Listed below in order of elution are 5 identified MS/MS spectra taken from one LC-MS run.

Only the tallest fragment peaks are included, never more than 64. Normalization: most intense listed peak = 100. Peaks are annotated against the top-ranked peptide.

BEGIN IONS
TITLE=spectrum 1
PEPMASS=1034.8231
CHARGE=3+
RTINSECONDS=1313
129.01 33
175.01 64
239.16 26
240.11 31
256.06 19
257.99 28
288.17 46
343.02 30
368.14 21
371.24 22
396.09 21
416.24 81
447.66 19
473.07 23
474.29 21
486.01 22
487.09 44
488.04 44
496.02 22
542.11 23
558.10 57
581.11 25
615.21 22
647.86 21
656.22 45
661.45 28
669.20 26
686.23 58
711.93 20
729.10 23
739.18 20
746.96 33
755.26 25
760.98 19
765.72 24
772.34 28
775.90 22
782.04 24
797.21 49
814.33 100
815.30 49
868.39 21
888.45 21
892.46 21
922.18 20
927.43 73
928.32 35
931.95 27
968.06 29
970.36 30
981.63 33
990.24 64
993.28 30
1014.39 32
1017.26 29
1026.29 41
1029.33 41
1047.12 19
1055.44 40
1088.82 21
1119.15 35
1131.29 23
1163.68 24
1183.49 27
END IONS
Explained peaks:
- 175.01: y1
- 288.17: y2
- 416.24: y3
- 487.09: y4
- 558.10: y5
- 686.23: y6
- 814.33: y7
- 927.43: y8
- 1055.44: y9
- 1183.49: y10
- 656.22: y11^2
- 892.46: y15^2
- 990.24: y17^2
- 746.96: b7
- 1088.82: b20^2
- 669.20: y6-NH3
- 486.01: b5-H2O
- 729.10: b7-H2O
- 815.30: y7 M+1
- 928.32: y8 M+1
Proposed peptide: EATDSQDSTTSPVSEQQQQQLQQAAQLR
Chance of being right: 99%
Not ruled out: n/a
Theoretical neutral mass: 3101.4497 Da
Precursor mass error: -0.7 ppm
Cleavages seen: 14 of 27
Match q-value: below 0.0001

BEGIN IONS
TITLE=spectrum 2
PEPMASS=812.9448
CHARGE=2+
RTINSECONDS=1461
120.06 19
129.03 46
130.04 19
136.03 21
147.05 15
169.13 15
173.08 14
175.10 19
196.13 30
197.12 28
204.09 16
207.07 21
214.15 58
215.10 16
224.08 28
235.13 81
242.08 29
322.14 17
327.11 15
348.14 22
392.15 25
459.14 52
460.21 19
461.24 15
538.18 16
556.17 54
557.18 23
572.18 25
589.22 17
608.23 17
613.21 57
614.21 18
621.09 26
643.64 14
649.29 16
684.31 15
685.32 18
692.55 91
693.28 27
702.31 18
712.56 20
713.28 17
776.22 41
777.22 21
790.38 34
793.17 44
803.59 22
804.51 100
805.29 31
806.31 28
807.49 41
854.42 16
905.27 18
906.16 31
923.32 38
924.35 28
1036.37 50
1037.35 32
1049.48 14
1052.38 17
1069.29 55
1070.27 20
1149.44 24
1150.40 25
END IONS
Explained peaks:
- 147.05: y1
- 204.09: y2
- 459.14: y5
- 556.17: y6
- 613.21: y7
- 776.22: y8
- 923.32: y9
- 1036.37: y10
- 643.64: y12^2
- 692.55: y13^2
- 242.08: b2
- 589.22: b5
- 702.31: b6
- 129.03: y1-H2O
- 538.18: y6-H2O
- 224.08: b2-H2O
- 322.14: b3-NH3
- 572.18: b5-NH3
- 684.31: b6-H2O
- 685.32: b6-NH3
- 1052.38: b9-NH3
- 214.15: a2
- 1149.44: y11 or b10-NH3
- 120.06: immonium F
- 136.03: immonium Y
- 460.21: y5 M+1
- 557.18: y6 M+1
- 614.21: y7 M+1
- 777.22: y8 M+1
- 924.35: y9 M+1
- 1037.35: y10 M+1
Proposed peptide: QLPHLLFYGPPGTGK
Chance of being right: 99%
Not ruled out: n/a
Theoretical neutral mass: 1623.8773 Da
Precursor mass error: -1.4 ppm
Cleavages seen: 10 of 14
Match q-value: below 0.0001

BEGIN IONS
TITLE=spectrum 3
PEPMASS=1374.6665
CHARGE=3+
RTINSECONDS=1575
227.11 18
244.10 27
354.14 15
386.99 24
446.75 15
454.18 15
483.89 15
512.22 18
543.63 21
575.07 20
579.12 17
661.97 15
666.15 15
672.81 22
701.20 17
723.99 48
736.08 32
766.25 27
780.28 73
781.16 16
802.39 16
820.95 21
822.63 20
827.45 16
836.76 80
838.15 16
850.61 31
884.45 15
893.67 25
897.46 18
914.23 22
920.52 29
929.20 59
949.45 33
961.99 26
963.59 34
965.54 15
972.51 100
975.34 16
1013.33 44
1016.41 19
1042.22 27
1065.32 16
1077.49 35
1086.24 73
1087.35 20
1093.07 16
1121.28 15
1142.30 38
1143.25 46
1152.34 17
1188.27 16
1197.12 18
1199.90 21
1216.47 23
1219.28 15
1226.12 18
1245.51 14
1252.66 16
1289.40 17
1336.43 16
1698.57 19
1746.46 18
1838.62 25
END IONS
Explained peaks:
- 446.75: y7^2
- 949.45: y8
- 1838.62: y16
- 227.11: b2
- 736.08: b7
- 723.99: b13^2
- 780.28: b14^2
- 836.76: b15^2
- 893.67: b16^2
- 929.20: b17^2
- 972.51: b18^2
- 1086.24: b20^2
- 1142.30: b21^2
- 1152.34: b32^3
- 1216.47: y22-H2O^2
- 963.59: b18-H2O^2
Proposed peptide: LILGTHTSDEQNHLLIASVQLPSEDAQFDGSHYDNEK
Chance of being right: 90%
Not ruled out: n/a
Theoretical neutral mass: 4120.9614 Da
Precursor mass error: +3.9 ppm
Cleavages seen: 13 of 36
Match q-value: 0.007

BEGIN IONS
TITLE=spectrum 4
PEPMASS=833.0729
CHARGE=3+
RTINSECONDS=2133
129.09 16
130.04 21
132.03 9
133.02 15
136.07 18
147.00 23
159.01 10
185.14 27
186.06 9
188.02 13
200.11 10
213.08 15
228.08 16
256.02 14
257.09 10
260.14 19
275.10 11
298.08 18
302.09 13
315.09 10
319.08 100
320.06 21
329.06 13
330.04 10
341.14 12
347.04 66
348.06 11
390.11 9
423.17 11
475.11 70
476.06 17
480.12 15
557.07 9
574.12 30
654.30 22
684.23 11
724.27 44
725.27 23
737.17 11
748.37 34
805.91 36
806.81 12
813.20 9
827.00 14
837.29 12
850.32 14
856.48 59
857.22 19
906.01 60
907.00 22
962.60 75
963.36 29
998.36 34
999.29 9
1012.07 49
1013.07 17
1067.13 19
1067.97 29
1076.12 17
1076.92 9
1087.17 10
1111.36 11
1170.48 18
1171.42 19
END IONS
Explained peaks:
- 147.00: y1
- 260.14: y2
- 423.17: y3
- 480.12: y4
- 724.27: y6
- 837.29: y7
- 1170.48: y10
- 654.30: y11^2
- 748.37: y13^2
- 347.04: b2
- 475.11: b3
- 574.12: b4
- 130.04: y1-NH3
- 329.06: b2-H2O
- 1171.42: b10-H2O
- 133.02: a1
- 319.08: a2
- 827.00: p-H2O^3
- 136.07: immonium Y
- 159.01: immonium W
- 476.06: b3 M+1
- 725.27: y6 M+1
Proposed peptide: C[Carbamidomethyl]WQVIVTNGMHGFELPFGYLK via the M+1 peak
Chance of being right: 90%
Not ruled out: n/a
Theoretical neutral mass: 2495.2130 Da
Cleavages seen: 12 of 20

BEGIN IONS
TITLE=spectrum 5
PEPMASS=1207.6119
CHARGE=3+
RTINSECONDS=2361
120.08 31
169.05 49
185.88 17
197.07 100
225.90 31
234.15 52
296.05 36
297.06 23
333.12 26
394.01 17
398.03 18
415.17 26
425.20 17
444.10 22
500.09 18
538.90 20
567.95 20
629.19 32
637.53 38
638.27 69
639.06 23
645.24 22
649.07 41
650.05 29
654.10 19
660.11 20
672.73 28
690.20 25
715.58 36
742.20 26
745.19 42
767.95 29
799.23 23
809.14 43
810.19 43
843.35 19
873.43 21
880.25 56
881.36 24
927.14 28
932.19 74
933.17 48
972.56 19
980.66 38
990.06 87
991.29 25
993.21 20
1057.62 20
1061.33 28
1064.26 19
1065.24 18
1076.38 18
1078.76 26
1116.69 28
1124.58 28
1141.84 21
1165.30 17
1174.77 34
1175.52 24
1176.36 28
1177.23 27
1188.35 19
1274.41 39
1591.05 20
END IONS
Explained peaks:
- 234.15: y2
- 649.07: y5
- 809.14: y6
- 880.25: y7
- 993.21: y8
- 1064.26: y9
- 932.19: y16^2
- 1124.58: y20^2
- 1174.77: y32^3
- 197.07: b2
- 296.05: b3
- 500.09: b5
- 629.19: b6
- 742.20: b7
- 843.35: b8
- 1061.33: b10
- 1175.52: b11
- 1274.41: b12
- 425.20: b4-H2O
- 169.05: a2
- 415.17: a4
- 120.08: immonium F
- 881.36: y7 M+1
Proposed peptide: VPVFGELTFANVVGTINPQAQNFLALAC[Carbamidomethyl]HYDSK
Chance of being right: 99%
Not ruled out: n/a
Theoretical neutral mass: 3619.8133 Da
Precursor mass error: +0.1 ppm
Cleavages seen: 18 of 32
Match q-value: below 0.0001

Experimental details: Species listed for the study: Drosophila melanogaster and Homo sapiens. Nuclear extracts, anti-FLAG agarose immunoprecipitation, S-Trap digestion with trypsin; nanoLC-MS/MS on C18 PepMap column, Orbitrap Fusion, positive mode top-speed DDA with ion-trap CID MS/MS, label free. Recorded for this sample: strain: S2. Peptides were generated by digestion with trypsin. Mass spectrometer: Orbitrap Fusion. MS2 resolution: low (0.5 m/z tolerance).